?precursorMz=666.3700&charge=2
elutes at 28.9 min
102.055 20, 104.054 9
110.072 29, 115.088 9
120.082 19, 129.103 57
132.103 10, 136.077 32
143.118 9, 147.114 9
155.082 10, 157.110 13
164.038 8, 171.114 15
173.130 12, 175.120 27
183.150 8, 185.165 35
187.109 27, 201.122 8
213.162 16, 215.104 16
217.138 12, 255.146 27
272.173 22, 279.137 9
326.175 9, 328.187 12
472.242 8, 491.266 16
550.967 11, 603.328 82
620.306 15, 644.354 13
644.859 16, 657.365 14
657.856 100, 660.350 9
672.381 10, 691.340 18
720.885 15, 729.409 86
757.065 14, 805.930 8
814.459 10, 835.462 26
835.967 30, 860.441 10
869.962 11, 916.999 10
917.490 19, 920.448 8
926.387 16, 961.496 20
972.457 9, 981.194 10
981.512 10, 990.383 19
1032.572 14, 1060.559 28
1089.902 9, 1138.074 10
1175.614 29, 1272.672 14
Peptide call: RFLADWATVPR
Estimated probability: 99%
Competing matches: none in contention
Monoisotopic mass: 1330.7146 Da | Error: +8.1 ppm | Intensity explained: 40% | Protein: Probable transaldolase (tal, A0A1M6KCQ2) | Termini: one end was not made by the enzyme | Residues the ladder does not order: F2-D5, W6-A7
Peak assignments:
102.055 20 ?, 104.054 9 ?
110.072 29 ?, 115.088 9 ?
120.082 19 Imm-F, 129.103 57 ?
132.103 10 ?, 136.077 32 ?
143.118 9 ?, 147.114 9 ?
155.082 10 ?, 157.110 13 y1-H2O
164.038 8 ?, 171.114 15 ?
173.130 12 ?, 175.120 27 y1
183.150 8 ?, 185.165 35 ?
187.109 27 ?, 201.122 8 ?
213.162 16 ?, 215.104 16 ?
217.138 12 ?, 255.146 27 y2-NH3
272.173 22 y2, 279.137 9 ?
326.175 9 ?, 328.187 12 ?
472.242 8 b8-H2O^2+, 491.266 16 ?
550.967 11 ?, 603.328 82 b5
620.306 15 ?, 644.354 13 ?
644.859 16 ?, 657.365 14 prec-H2O^2+
657.856 100 prec-NH3^2+, 660.350 9 ?
672.381 10 ?, 691.340 18 ?
720.885 15 ?, 729.409 86 y6
757.065 14 ?, 805.930 8 ?
814.459 10 ?, 835.462 26 ?
835.967 30 ?, 860.441 10 b7
869.962 11 ?, 916.999 10 ?
917.490 19 ?, 920.448 8 ?
926.387 16 ?, 961.496 20 b8
972.457 9 ?, 981.194 10 ?
981.512 10 ?, 990.383 19 ?
1032.572 14 a9, 1060.559 28 b9
1089.902 9 ?, 1138.074 10 ?
1175.614 29 y10, 1272.672 14 ?

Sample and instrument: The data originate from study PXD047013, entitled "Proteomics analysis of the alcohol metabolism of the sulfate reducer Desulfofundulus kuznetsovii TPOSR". The sample under study is from Desulfofundulus sp. TPOSR. Sample details: strain: TPOSR (DSM 110707); genome: GCF_011393055.1; material: cells; treatment: methanol (20 mM) as electron donor; time: mid-exponential phase. Proteins were cut into peptides with trypsin. Peptides were fragmented with HCD and the spectra were recorded on Orbitrap Exploris 480.